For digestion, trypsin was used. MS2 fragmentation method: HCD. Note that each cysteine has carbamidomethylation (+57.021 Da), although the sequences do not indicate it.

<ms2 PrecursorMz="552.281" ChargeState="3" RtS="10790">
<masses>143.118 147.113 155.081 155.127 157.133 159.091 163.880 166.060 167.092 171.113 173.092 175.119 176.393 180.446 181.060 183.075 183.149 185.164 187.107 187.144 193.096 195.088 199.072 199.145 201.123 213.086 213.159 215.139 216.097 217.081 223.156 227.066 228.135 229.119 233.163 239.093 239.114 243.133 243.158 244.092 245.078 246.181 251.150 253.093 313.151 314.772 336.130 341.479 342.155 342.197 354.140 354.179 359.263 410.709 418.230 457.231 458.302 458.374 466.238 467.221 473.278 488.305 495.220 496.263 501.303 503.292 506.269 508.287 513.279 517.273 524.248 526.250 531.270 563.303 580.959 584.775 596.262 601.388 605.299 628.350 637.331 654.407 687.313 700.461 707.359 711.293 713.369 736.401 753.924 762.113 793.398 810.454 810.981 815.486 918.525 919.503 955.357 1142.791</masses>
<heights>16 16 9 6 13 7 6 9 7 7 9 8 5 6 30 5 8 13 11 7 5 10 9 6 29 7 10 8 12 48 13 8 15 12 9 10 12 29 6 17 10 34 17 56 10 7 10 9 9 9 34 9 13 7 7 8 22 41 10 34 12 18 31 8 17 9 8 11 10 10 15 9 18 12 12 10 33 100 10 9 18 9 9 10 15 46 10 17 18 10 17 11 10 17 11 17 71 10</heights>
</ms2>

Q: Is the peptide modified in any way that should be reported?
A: Yes, modified as follows: deamidation on Q11.

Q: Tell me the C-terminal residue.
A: K = lysine.

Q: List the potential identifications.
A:
  DHTLEDEDVIQ[Deamidated]IVK	90%

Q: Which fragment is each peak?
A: 147.11 [y1], 246.18 [y2], 359.26 [y3], 488.31 [y4], 601.39 [y5], 700.46 [y6], 815.49 [y7], 253.09 [b2], 354.14 [b3], 467.22 [b4], 596.26 [b5], 711.29 [b6], 955.36 [b8], 336.13 [b3-H2O], 457.23 [int. EDVI]

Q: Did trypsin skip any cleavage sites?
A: No, none.

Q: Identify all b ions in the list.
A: b2, b3, b4, b5, b6 and b8.

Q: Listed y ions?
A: y1, y2, y3, y4, y5, y6 and y7.